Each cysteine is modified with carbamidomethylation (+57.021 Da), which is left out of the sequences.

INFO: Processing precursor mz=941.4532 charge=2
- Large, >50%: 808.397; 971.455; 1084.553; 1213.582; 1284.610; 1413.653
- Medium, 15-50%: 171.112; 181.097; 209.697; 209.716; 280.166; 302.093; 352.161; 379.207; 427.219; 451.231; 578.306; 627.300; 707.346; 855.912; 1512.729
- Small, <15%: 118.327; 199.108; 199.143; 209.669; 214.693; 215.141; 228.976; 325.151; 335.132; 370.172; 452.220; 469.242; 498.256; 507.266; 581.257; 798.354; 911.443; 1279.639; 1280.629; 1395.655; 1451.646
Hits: {"GNPTVEAEIYTEAGAFGR": "very strong"}
Modified residues: none
Theoretical neutral mass: 1880.8905 Da
Precursor error: +0.7 ppm
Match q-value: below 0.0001
Source protein: Enolase (eno, A0A3S6QN75)
What each peak is: 379.207: y3, 507.266: y5, 578.306: y6, 707.346: y7, 808.397: y8, 971.455: y9, 1084.553: y10, 1213.582: y11, 1284.610: y12, 1413.653: y13, 1512.729: y14, 855.912: y16++, 370.172: b4, 469.242: b5, 798.354: b8, 911.443: b9, 1395.655: y13-H2O, 352.161: b4-H2O, 451.231: b5-H2O, 452.220: b5-NH3, 581.257: b6-NH3, 171.112: int(PT-CO), 181.097: int(PT-H2O), 199.108: int(PT), 427.219: int(PTVE), 498.256: int(PTVEA), 627.300: int(PTVEAE)

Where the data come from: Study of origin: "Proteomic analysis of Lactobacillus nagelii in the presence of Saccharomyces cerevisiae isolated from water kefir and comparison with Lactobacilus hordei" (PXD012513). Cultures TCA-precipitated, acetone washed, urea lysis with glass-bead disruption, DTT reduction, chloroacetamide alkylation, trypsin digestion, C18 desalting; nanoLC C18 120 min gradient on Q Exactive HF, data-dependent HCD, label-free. Sample conditions: organism: Liquorilactobacillus hordei; strain: TMW 1.1822; material: whole culture cells; treatment: none (single culture); time: 10 hour; medium: water kefir medium. Protease for the digest: trypsin. The peptide ions were fragmented by HCD; the mass spectrometer was Q Exactive HF.